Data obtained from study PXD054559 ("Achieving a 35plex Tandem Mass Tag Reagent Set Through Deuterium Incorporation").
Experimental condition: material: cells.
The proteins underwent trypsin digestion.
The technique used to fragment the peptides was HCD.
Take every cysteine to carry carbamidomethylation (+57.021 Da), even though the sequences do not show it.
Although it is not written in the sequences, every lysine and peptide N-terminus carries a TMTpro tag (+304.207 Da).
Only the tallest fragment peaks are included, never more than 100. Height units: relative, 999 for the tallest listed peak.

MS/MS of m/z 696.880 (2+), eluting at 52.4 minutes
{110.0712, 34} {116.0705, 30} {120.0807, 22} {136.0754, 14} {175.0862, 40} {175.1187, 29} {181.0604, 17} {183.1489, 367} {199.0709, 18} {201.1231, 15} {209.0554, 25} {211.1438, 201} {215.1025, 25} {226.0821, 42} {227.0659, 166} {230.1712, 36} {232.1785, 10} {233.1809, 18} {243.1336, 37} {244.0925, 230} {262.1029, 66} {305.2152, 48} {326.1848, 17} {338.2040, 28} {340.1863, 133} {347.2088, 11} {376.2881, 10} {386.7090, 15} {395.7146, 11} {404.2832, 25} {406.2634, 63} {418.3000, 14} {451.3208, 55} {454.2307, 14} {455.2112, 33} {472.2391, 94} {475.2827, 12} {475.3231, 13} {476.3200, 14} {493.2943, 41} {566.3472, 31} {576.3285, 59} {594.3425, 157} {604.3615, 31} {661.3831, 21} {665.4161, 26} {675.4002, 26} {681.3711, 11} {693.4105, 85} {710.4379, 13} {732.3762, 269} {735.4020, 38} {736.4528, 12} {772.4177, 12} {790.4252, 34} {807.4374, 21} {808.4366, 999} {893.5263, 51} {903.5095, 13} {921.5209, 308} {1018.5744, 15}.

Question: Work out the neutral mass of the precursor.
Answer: The expression (m/z − 1.00728) × 2 evaluates to 1391.745 Da.

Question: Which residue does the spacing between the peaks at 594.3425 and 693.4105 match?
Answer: The gap equals 99.0680 and corresponds to valine (V), which has a residue mass of 99.0684.

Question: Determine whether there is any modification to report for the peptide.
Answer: Modifications to report: none.

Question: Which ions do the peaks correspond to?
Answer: 262.10 y2, 472.24 y4, 406.26 b1, 493.29 b2, 594.34 b3, 693.41 b4, 808.44 b5, 921.52 b6, 1018.57 b7, 244.09 y2-H2O, 454.23 y4-H2O, 455.21 y4-NH3, 475.28 b2-H2O, 576.33 b3-H2O, 675.40 b4-H2O, 790.43 b5-H2O, 903.51 b6-H2O, 566.35 a3, 665.42 a4, 893.53 a6, 183.15 internal-LP-CO, 201.12 internal-TV, 211.14 internal-LP, 215.10 internal-VD, 243.13 internal-IE, 340.19 internal-PIE, 305.22 cleaved tag

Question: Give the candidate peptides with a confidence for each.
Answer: TSTVDLPIEN (very high, 99%)

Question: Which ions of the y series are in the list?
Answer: y2 and y4.

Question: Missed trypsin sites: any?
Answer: None were missed.

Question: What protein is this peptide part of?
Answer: Heat shock 70 kDa protein 4 (HSPA4, P34932), residues 574 to 583.

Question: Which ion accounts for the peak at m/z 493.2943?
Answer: mz=493.2943; ion=b2; description=the first 2 residues (TS), charge 1+